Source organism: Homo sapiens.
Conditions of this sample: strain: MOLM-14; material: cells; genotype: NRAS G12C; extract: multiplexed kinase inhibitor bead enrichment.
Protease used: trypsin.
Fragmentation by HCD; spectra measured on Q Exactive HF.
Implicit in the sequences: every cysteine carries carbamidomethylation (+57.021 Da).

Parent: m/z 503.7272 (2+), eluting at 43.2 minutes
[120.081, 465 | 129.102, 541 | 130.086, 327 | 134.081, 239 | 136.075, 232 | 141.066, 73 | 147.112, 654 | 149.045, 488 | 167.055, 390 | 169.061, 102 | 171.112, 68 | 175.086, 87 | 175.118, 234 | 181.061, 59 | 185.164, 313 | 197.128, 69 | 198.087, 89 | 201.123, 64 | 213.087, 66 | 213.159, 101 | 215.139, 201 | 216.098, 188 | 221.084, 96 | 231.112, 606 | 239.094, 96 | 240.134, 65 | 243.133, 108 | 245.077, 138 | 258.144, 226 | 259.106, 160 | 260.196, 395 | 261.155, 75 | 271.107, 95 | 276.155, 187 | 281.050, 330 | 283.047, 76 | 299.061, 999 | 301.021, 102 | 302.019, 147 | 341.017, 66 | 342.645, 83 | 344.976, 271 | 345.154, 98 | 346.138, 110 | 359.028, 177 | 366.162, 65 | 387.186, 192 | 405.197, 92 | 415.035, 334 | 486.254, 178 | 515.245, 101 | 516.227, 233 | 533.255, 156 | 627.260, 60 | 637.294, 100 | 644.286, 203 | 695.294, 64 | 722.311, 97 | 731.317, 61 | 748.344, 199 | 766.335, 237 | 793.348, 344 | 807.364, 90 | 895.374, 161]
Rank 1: (-17.03)-QFSQQEEK
ID confidence: almost certain, 99%
Modified residues: cyclisation to pyroglutamate on the N-terminus
Error: -0.5 ppm
Explained intensity: 36%
Protein: Serine/threonine-protein kinase 10 (STK10, O94804)
Protein positions: 842-849
Taxon: Homo sapiens
Measured neutral mass: 1005.440 Da
Order not fixed by the main ion series: Q1-F2
Ion assignments: imm. F at 120.081, y_1-H2O+ at 129.102, y_1-NH3+ at 130.086, y_1+ at 147.112, a_2+ at 231.112, y_2-H2O+ at 258.144, b_2+ at 259.106, y_2+ at 276.155, b_3+ at 346.138, y_6-NH3++ at 366.162, y_3-H2O+ at 387.186, y_3+ at 405.197, y_4-H2O+ at 515.245, y_4-NH3+ at 516.227, y_4+ at 533.255, y_5-NH3+ at 644.286, y_6-NH3+ at 731.317, y_6+ at 748.344